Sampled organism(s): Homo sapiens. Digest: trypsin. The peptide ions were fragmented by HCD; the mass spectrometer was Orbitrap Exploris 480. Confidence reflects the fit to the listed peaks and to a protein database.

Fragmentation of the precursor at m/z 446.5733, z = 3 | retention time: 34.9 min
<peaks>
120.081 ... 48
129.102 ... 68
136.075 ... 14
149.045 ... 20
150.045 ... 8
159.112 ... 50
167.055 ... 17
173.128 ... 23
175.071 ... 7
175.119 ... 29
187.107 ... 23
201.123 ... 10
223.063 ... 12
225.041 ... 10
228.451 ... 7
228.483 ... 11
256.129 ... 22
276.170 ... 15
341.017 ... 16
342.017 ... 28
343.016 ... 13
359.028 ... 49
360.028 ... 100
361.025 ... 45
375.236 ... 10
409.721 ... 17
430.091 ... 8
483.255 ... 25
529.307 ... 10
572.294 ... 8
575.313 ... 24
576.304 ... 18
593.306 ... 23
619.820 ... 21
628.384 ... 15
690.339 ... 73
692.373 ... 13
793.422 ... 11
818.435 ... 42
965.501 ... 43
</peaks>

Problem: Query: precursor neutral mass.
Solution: 1336.698 Da. Working: subtract the proton mass 1.00728 from the m/z, then multiply by 3.

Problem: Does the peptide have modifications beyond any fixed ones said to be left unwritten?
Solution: No reportable modification.

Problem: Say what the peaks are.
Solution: F immonium at 120.081; a_2 at 159.112; internal TV-CO at 173.128; internal SS at 175.071; y_1 at 175.119; b_2 at 187.107; internal TV at 201.123; b_3-H2O at 256.129; internal FK at 276.170; y_3 at 375.236; y_7^2+ at 409.721; y_8^2+ at 483.255; y_5 at 575.313; y_10^2+ at 576.304; y_11^2+ at 619.820; y_6 at 690.339; y_7 at 818.435; y_8 at 965.501

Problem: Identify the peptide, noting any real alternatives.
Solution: VSSVFKDEATVR (near certain, 99%)

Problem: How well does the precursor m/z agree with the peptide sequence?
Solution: Taking 446.5735 as the calculated m/z, the error equals -0.5 ppm.

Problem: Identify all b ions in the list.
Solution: b2.

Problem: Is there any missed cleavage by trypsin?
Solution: The sequence shows 1: after K6.

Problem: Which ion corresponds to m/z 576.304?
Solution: m/z: 576.304 | Ion: y_10^2+ | Description: the last 10 residues (SVFKDEATVR), charge 2+